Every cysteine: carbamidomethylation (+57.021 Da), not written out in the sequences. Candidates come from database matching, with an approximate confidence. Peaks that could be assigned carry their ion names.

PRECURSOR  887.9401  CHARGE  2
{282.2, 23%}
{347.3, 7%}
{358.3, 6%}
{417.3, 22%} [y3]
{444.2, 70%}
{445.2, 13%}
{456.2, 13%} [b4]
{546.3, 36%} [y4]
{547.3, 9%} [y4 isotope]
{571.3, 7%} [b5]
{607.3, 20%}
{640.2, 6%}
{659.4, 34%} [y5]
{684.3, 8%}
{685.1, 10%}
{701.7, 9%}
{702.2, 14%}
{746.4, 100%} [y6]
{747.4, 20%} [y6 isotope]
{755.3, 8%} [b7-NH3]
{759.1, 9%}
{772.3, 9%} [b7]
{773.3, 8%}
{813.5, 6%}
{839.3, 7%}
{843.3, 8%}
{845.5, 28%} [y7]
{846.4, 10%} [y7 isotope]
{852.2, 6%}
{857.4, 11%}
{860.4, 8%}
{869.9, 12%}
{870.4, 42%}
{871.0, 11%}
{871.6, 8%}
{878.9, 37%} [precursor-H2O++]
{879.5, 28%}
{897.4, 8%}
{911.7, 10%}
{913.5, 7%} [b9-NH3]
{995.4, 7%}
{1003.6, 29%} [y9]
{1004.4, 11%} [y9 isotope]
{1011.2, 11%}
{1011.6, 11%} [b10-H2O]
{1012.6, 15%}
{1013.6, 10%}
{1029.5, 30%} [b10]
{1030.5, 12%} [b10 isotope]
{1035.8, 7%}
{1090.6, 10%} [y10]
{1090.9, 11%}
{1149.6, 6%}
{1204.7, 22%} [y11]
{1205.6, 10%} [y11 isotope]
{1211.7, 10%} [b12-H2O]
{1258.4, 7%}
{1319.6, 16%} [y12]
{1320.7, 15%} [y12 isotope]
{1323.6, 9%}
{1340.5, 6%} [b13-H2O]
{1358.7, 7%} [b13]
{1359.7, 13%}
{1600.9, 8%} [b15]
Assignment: VIDQDNSGTVSLEEIR - firm
Monoisotopic mass: 1773.8745 Da
Precursor mass error: -5.0 ppm
Bonds covered: 10 of 15
Source protein: EF-hand domain-containing protein (AB1Y20_011777, A0AB34IKD0)
Protein positions: 643-658
Residues whose order the peaks leave open: V1-Q4, G8-T9, E14-I15

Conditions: The origin of the sample is Prymnesium parvum. Protease for the digest: trypsin. The peptide ions were fragmented by CID; the mass spectrometer was Orbitrap Fusion. Expect fragment mass errors of up to 0.5 m/z.